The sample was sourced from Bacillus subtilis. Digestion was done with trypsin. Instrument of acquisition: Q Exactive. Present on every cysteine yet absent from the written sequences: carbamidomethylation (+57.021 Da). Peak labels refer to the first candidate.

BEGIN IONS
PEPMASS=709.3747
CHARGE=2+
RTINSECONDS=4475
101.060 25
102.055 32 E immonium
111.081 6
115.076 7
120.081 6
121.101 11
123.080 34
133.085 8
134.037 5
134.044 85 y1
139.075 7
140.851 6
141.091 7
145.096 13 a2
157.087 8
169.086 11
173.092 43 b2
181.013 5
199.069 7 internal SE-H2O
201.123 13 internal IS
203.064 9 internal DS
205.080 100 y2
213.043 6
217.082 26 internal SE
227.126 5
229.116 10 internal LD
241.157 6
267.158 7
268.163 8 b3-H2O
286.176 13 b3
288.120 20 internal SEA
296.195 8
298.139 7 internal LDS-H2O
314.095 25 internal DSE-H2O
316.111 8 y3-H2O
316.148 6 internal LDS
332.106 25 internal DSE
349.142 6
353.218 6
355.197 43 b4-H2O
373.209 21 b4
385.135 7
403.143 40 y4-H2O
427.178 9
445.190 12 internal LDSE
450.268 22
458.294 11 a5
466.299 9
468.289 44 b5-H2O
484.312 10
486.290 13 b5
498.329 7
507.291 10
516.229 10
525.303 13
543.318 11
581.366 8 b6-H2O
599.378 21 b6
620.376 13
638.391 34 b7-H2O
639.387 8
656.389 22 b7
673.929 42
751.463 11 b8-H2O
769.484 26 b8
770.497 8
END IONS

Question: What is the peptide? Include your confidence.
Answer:
- TAISLLGLLDSEAD: almost certain

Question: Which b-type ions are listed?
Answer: b2, b3, b4, b5, b6, b7 and b8.

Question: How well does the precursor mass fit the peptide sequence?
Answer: The expected m/z is 709.3747, making the error 0.0 ppm.

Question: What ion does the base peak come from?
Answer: The signal at m/z 205.080 corresponds to y2, namely the last 2 residues (AD), charge 1+.

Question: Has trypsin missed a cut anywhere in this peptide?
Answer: It has none.